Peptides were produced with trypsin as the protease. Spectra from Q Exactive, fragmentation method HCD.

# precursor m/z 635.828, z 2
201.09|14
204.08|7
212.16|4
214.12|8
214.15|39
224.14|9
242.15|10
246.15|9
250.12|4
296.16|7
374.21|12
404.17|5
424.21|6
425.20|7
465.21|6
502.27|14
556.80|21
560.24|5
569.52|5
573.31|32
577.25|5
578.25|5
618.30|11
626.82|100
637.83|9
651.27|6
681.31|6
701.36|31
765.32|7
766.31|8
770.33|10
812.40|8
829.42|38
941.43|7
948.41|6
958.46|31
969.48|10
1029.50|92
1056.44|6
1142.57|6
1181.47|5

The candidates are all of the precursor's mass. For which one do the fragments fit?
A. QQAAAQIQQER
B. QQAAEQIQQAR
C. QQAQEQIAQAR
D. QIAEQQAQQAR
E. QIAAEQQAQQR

D, sequence QIAEQQAQQAR.

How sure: almost certain
Annotated peaks:
y2	246.15
y3	374.21
y4	502.27
y5	573.31
y6	701.36
y7	829.42
y8	958.46
y9	1029.50
b2	242.15
y7-NH3	812.40
b2-H2O	224.14
b3-NH3	296.16
b4-H2O	424.21
b4-NH3	425.20
b6-NH3	681.31
a2	214.15
prec-H2O^2	626.82
int(AE)	201.09